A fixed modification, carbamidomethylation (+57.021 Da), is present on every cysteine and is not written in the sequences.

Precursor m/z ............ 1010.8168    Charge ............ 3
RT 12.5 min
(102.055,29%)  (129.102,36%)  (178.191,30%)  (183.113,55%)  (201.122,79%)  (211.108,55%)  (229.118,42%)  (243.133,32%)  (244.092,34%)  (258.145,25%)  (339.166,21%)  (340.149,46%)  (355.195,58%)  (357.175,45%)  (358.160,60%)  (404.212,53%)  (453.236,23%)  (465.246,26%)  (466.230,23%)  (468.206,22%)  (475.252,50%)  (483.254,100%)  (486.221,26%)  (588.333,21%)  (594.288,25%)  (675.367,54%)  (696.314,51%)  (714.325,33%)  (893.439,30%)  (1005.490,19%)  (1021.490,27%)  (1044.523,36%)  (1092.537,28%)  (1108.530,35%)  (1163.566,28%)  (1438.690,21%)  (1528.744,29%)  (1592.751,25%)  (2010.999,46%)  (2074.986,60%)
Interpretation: EVELNELEPEKQPMNAASGAAM[Oxidation]SLAGAEK
Confidence in the match: 0.80
Other candidates: EVELNELEPEKQPM[Oxidation]NAASGAAMSLAGAEK - 0.10
The peaks do not settle the modification site.
Neutral mass: 3029.429 Da
Annotated peaks for the leading candidate:
102.055 a1
129.102 y1-18
201.122 a2
211.108 b2-18
229.118 b2
243.133 int(EL)
244.092 int(NE)
258.145 y2-18
339.166 int(ELN-18)
340.149 b3-18
355.195 int(PEK)
357.175 int(ELN)
358.160 b3
404.212 y4
453.236 b4-18
475.252 y5
483.254 int(PEKQ)
486.221 int(ELNE)
588.333 y6
675.367 y7
696.314 b6-18
714.325 b6
893.439 y9
1005.490 b18^2+
1021.490 y11
1044.523 y12-64
1108.530 y12
1438.690 b12
1528.744 y17-64
1592.751 y17
2010.999 y21-64
2074.986 y21

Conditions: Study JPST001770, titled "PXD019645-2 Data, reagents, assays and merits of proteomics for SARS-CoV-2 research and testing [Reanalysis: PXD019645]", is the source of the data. Digest: trypsin. Analysis was carried out on Orbitrap Fusion Lumos.